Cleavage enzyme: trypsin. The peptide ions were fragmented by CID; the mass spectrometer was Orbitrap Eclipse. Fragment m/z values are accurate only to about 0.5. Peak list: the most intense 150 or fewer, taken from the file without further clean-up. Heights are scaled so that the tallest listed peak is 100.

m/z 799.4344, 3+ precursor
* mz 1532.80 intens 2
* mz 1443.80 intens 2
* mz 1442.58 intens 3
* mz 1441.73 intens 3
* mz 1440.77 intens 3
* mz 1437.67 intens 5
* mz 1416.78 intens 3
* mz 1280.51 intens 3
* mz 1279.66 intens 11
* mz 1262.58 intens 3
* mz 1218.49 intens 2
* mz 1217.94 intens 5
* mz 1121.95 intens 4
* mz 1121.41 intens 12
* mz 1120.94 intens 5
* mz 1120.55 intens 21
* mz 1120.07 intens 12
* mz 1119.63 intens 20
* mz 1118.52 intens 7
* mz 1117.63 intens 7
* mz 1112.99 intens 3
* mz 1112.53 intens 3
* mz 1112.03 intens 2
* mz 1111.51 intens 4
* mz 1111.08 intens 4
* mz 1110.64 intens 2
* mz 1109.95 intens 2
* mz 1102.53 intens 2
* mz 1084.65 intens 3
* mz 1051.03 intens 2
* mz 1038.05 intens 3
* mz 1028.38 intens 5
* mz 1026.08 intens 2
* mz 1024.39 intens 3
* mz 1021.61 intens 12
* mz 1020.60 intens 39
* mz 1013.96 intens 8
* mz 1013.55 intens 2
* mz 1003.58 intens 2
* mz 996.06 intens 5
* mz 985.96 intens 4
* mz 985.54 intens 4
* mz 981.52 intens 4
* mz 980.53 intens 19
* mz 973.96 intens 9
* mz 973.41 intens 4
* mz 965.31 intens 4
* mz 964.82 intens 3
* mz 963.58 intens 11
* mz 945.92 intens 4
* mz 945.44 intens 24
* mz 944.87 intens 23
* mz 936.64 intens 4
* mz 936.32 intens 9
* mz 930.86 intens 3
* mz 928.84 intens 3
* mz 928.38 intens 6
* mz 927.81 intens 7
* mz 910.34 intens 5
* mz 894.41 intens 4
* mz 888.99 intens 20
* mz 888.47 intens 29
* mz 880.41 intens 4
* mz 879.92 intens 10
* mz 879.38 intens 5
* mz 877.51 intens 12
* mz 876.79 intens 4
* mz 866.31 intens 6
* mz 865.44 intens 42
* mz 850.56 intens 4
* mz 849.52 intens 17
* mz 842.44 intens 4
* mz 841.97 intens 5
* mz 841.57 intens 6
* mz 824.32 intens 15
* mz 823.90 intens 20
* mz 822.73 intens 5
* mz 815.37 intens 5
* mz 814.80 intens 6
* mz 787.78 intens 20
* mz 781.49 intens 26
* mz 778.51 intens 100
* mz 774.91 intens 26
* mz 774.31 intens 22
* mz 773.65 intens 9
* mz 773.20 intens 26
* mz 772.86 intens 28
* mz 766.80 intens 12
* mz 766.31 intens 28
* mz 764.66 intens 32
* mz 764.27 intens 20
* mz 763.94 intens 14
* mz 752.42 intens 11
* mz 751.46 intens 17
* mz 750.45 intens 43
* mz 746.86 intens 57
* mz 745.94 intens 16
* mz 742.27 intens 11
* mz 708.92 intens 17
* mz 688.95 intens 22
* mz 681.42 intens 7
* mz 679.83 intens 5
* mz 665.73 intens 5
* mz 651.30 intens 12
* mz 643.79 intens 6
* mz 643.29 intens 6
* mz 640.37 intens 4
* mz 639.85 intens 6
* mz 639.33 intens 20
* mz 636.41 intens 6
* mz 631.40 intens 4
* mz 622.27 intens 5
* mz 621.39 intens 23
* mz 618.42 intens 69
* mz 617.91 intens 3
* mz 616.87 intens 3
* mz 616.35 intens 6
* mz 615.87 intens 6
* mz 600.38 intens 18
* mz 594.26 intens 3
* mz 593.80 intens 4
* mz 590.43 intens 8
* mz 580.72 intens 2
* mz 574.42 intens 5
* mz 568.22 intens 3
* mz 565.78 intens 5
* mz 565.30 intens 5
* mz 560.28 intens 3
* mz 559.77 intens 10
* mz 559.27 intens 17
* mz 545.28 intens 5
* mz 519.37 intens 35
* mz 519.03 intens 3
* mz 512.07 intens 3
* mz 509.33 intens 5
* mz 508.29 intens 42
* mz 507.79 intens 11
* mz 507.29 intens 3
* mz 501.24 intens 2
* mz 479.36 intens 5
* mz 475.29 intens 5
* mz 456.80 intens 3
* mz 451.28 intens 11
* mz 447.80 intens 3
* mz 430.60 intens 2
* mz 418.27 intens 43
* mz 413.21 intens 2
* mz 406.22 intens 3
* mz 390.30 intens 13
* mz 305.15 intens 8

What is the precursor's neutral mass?
2395.281 Da, which is the difference m/z − 1.00728 multiplied by 3.

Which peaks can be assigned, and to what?
* 406.22 = b1
* 451.28 = y1
* 508.29 = y2
* 509.33 = y2 isotope
* 559.27 = b7 2+
* 621.39 = y3
* 622.27 = y3 isotope
* 639.33 = b8 2+
* 681.42 = b3
* 688.95 = b9 2+
* 750.45 = y4
* 751.46 = y4 isotope
* 766.31 = y11 2+
* 823.90 = b12 2+
* 849.52 = y5
* 850.56 = y5 isotope
* 865.44 = b5
* 866.31 = b5 isotope
* 879.92 = b13-NH3 2+ or b13-H2O 2+
* 888.47 = b13 2+
* 944.87 = b14 2+
* 963.58 = y6
* 973.96 = b15 2+
* 980.53 = b6
* 981.52 = b6 isotope
* 996.06 = y15 2+
* 1020.60 = y7
* 1021.61 = y7 isotope
* 1117.63 = b7
* 1119.63 = y8
* 1279.66 = y9
* 1280.51 = y9 isotope
* 1416.78 = y10

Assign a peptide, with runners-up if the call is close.
(+304.21)-TFQAIDHC(+57.02)VGNVELGK(+304.21) - high

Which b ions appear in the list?
b1, b3, b5, b6, b7, b8, b9, b12, b13, b14 and b15.

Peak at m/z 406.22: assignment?
At m/z 406.22: b1, corresponding to the first residue (T), charge 1+.

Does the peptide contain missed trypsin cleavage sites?
None were missed.